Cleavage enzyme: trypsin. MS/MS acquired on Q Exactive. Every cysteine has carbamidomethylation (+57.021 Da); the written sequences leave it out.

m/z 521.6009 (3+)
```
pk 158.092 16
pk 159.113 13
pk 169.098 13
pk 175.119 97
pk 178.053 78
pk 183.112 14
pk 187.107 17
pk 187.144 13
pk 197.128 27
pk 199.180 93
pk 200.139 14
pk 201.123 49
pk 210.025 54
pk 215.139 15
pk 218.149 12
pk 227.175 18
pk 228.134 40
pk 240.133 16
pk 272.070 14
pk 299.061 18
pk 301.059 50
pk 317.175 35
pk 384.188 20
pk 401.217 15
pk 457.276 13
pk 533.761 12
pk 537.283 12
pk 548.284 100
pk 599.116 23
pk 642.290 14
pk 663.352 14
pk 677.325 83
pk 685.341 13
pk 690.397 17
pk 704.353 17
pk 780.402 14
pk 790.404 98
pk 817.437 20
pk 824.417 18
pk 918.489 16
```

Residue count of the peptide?
Residue count: 12.

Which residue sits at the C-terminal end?
Arginine [R].

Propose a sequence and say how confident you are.
1. LIECEKLEFPER - confident, 99%

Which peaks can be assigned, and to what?
158.092,y1-NH3
175.119,y1
199.180,a2
227.175,b2
384.188,y3-NH3
401.217,y3
548.284,y4
677.325,y5
790.404,y6
918.489,y7

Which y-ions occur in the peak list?
y1, y3, y4, y5, y6 and y7.